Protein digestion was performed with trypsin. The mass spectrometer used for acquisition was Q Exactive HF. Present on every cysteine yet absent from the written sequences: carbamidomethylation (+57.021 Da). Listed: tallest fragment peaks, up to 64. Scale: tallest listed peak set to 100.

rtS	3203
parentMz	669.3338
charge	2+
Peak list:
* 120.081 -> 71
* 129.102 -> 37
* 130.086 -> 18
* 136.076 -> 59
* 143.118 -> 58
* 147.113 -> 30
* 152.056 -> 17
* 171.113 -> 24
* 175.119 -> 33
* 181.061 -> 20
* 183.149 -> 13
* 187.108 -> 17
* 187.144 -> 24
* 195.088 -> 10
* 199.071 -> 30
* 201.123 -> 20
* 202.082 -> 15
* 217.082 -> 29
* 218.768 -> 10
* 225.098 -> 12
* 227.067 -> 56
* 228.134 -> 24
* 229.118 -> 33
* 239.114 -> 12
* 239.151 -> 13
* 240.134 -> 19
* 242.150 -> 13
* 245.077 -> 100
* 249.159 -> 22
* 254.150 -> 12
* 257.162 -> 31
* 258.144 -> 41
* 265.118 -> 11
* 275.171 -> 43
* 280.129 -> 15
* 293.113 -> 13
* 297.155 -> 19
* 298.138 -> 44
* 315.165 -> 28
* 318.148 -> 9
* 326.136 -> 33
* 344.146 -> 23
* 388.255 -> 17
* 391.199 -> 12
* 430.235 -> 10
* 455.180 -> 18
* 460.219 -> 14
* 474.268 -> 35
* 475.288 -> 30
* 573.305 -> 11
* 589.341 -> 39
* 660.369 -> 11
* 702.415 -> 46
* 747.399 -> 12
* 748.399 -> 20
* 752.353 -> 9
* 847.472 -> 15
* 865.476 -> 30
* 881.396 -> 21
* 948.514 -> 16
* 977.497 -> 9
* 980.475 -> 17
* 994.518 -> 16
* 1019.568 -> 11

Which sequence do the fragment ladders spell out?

Since the precursor at m/z 669.3338 has charge 2+, its neutral mass is 1336.653 Da.

y ladder, starting at 19.018 for water plus a proton, read from the C-terminus:
y1 147.113: +128.095 = K
y2 275.171: +128.058 = Q
y3 388.255: +113.084 = L/I
y4 475.288: +87.033 = S
y6 702.415: +227.127 = a gap that fits A + R, or L/I + N, or Q + V (order open)
y7 865.476: +163.061 = Y
y8 994.518: +129.042 = E
Delta mass, final y ion to intact peptide (MH+): 343.14 = an open gap

b series, read from the N-terminus, beginning at a proton (1.007):
b2 245.077: +244.070 = a gap that fits D + E, or M(+15.99) + P (order open)
b3 344.146: +99.069 = V

Together the steps give [gap 244.070]VEY[gap 227.127]SLQK, with each open stretch written as its mass. L is written for L/I.

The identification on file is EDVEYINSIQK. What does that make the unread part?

- ED: calculated 244.070, observed 244.070
- IN: calculated 227.127, observed 227.127
Calculated mass 1336.651 Da; observed 1336.653 Da.

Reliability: 0.99
Assigned peaks: b2 (245.077) | imm(Y) (136.076) | b2-H2O (227.067) | y6 (702.415) | y2 (275.171) | y2-NH3 (258.144) | y1-H2O (129.102) | int(VE) (229.118) | b3-H2O (326.136) | y2-H2O (257.162) | y7 (865.476) | y4 (475.288) | y1 (147.113) | a2 (217.082) | int(INS) (315.165) | int(IN) (228.134) | b3 (344.146) | int(SI) (201.123) | int(INS-H2O) (297.155) | y1-NH3 (130.086) | b4-H2O (455.180) | y3 (388.255) | y8 (994.518) | int(NS) (202.082) | y7-H2O (847.472) | int(EY) (293.113) | int(IQ) (242.150) | int(YIN) (391.199) | int(EY-CO) (265.118) | y8-NH3 (977.497)